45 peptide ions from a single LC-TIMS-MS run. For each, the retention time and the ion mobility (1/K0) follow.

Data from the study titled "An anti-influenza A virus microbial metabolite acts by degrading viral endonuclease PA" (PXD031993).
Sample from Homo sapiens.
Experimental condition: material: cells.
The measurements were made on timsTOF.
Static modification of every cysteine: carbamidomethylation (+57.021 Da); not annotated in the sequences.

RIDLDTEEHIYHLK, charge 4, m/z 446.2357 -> 1/K0 0.768, RT 35.0 min
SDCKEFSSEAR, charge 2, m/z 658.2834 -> 1/K0 0.962, RT 7.9 min
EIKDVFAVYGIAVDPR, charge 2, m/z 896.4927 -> 1/K0 1.166, RT 69.1 min
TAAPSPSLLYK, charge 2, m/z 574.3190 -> 1/K0 0.907, RT 37.3 min
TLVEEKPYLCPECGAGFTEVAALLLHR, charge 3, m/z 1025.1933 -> 1/K0 1.120, RT 81.5 min
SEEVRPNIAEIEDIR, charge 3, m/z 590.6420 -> 1/K0 0.856, RT 46.1 min
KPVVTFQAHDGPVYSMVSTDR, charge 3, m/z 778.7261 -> 1/K0 0.970, RT 41.5 min
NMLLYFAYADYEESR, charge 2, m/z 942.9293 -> 1/K0 1.153, RT 79.2 min
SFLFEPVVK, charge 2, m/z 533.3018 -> 1/K0 0.900, RT 62.2 min
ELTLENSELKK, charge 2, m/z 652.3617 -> 1/K0 0.982, RT 23.5 min
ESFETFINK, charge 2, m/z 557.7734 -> 1/K0 0.873, RT 43.7 min
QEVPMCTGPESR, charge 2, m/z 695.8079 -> 1/K0 0.952, RT 19.2 min
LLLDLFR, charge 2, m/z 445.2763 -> 1/K0 0.811, RT 77.7 min
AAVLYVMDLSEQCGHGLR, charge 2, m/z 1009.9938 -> 1/K0 1.260, RT 58.3 min
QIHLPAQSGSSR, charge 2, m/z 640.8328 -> 1/K0 0.951, RT 14.9 min
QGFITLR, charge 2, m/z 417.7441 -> 1/K0 0.797, RT 39.5 min
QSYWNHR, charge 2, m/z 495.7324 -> 1/K0 0.834, RT 9.8 min
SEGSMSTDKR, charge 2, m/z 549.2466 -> 1/K0 0.875, RT 6.7 min
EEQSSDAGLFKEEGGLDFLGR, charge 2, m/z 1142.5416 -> 1/K0 1.267, RT 64.5 min
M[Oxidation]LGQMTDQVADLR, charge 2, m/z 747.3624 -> 1/K0 1.019, RT 41.2 min
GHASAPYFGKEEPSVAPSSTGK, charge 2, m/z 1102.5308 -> 1/K0 1.324, RT 22.5 min
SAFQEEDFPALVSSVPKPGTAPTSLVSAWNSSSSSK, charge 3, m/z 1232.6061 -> 1/K0 1.239, RT 79.0 min
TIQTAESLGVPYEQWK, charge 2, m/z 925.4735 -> 1/K0 1.132, RT 55.7 min
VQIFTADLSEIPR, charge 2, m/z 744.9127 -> 1/K0 1.043, RT 66.6 min
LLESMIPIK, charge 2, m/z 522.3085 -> 1/K0 0.860, RT 58.8 min
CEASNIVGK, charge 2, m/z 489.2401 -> 1/K0 0.858, RT 11.4 min
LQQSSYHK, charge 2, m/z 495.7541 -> 1/K0 0.854, RT 6.9 min
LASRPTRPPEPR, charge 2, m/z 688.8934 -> 1/K0 0.998, RT 7.7 min
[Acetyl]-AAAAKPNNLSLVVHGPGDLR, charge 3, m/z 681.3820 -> 1/K0 0.996, RT 48.8 min
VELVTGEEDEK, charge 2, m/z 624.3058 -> 1/K0 0.935, RT 20.9 min
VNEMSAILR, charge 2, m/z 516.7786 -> 1/K0 0.864, RT 39.9 min
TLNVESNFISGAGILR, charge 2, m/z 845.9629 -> 1/K0 1.104, RT 69.7 min
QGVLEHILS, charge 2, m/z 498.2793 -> 1/K0 0.835, RT 49.6 min
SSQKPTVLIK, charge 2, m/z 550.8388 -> 1/K0 0.929, RT 14.8 min
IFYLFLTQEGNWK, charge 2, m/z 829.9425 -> 1/K0 1.083, RT 81.5 min
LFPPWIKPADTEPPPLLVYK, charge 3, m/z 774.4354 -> 1/K0 0.901, RT 79.8 min
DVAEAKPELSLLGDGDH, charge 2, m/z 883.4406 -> 1/K0 1.128, RT 49.1 min
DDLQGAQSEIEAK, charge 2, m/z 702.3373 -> 1/K0 1.000, RT 25.1 min
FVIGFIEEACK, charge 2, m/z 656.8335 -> 1/K0 0.966, RT 66.2 min
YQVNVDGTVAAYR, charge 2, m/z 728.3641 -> 1/K0 1.012, RT 38.1 min
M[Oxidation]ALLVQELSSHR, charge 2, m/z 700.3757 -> 1/K0 0.997, RT 39.8 min
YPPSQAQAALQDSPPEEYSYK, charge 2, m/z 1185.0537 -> 1/K0 1.262, RT 40.8 min
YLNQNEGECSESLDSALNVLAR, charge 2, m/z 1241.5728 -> 1/K0 1.304, RT 68.1 min
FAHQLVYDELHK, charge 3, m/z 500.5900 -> 1/K0 0.808, RT 28.1 min
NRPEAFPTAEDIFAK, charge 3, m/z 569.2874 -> 1/K0 0.791, RT 51.4 min